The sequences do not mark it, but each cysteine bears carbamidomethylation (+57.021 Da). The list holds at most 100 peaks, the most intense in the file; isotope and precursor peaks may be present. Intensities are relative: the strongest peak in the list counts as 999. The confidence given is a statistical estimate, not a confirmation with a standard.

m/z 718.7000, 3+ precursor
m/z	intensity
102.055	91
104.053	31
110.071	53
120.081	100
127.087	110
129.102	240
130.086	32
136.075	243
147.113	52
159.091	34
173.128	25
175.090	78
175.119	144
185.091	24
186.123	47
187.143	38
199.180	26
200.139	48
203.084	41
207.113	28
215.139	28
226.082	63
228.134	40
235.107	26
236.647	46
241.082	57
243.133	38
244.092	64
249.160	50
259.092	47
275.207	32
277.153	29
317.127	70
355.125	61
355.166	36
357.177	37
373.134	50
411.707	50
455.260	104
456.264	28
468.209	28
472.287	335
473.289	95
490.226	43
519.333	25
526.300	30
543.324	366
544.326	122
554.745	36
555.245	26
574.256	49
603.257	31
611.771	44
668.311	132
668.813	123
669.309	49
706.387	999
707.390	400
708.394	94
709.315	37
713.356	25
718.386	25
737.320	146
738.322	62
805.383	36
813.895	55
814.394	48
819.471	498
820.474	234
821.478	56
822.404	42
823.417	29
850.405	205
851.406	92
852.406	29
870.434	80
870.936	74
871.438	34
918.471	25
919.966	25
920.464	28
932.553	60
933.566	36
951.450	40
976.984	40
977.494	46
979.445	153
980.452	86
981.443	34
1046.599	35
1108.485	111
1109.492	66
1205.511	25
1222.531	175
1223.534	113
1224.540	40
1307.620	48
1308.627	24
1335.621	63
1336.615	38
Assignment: SSRENYLEENLLYAPSLR
Confidence: confident
Mods: none; Precursor mass error: +1.3 ppm; Matched intensity: 78%; Cleavages seen: 11 of 17; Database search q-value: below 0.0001; Protein: ATP-dependent RNA helicase DHX30 (DHX30, Q7L2E3); Position in protein: 956-973; Organism: Homo sapiens; Observed mass: 2153.078 Da
Identified fragments: 102.055: imm. E, 136.075: imm. Y, 175.119: y1+, 185.091: internal-PS, 207.113: internal-YA-CO, 215.139: internal-LE-CO, 226.082: internal-EN-H2O, 228.134: y4-NH3++, 235.107: internal-YA, 236.647: y4++, 241.082: internal-EE-H2O, 243.133: internal-LE, 244.092: internal-EN, 249.160: internal-YL-CO, 259.092: internal-EE, 277.153: internal-YL, 355.125: internal-EEN-H2O, 357.177: internal-ENL, 373.134: internal-EEN, 455.260: y4-NH3+, 456.264: y4-NH3+ isotope, 472.287: y4+, 473.289: y4+ isotope, 490.226: b8++, 526.300: y5-NH3+, 543.324: y5+, 544.326: y5+ isotope, 554.745: b9++, 555.245: b9++ isotope, 574.256: b5+, 603.257: b10-NH3++, 611.771: b10++, 668.311: b11++, 668.813: b11++ isotope, 669.309: b11++ 2nd isotope, 706.387: y6+, 707.390: y6+ isotope, 708.394: y6+ 2nd isotope, 737.320: b6+, 738.322: b6+ isotope, 819.471: y7+, 820.474: y7+ isotope, 821.478: y7+ 2nd isotope, 822.404: a7+, 850.405: b7+, 851.406: b7+ isotope, 852.406: b7+ 2nd isotope, 932.553: y8+, 951.450: a8+, 979.445: b8+, 980.452: b8+ isotope, 1046.599: y9+, 1108.485: b9+, 1109.492: b9+ isotope, 1205.511: b10-NH3+, 1222.531: b10+, 1223.534: b10+ isotope, 1224.540: b10+ 2nd isotope, 1307.620: a11+, 1308.627: a11+ isotope, 1335.621: b11+, 1336.615: b11+ isotope

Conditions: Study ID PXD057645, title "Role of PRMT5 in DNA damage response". Species: Homo sapiens. Sample conditions: treatment: untreated. Proteins were cut into peptides with trypsin. Instrument and fragmentation method: Orbitrap Exploris 240, HCD.